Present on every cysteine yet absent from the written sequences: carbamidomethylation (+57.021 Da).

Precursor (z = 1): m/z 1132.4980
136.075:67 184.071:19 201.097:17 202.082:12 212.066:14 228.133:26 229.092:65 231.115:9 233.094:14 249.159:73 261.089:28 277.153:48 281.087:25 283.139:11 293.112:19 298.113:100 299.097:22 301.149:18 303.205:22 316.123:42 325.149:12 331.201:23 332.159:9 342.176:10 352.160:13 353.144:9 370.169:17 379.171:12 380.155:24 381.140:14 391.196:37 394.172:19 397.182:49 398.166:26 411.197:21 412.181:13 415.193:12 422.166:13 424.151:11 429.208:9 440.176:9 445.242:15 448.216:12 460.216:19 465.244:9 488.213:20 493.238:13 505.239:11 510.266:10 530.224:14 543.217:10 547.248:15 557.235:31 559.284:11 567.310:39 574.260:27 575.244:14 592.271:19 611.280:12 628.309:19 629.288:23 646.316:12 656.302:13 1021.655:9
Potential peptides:
- YLNNSVMEY: very strong
Precursor mass error: +0.1 ppm
Explained intensity: 39%
From protein: Cyclin-H (CCNH, P51946)
Residues the ladder does not order: Y1-L2, V6-Y9
Annotated peaks: b2 = 277.153, b3 = 391.196, b4 = 505.239, b5 = 592.271, y2-H2O = 293.112, y3-H2O = 424.151, b4-NH3 = 488.213, b5-H2O = 574.260, b5-NH3 = 575.244, a2 = 249.159, int NSV-H2O = 283.139, int NNS-H2O = 298.113, int NSV = 301.149, int NNS = 316.123, int LNN = 342.176, int NNSV = 415.193, int LNNS = 429.208, imm(Y) = 136.075

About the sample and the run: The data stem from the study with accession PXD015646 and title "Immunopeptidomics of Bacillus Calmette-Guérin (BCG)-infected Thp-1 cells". Conditions of this sample: organism: Homo sapiens infected with Mycobacterium bovis BCG; strain: THP-1; material: macrophage-like cells (PMA-differentiated); treatment: infection with BCG-GFP; extract: HLA class I-bound peptides (W6/32 immunoprecipitation); fraction: pooled odd HPLC fractions. Protease digestion: not performed. The data come from Orbitrap Fusion Lumos.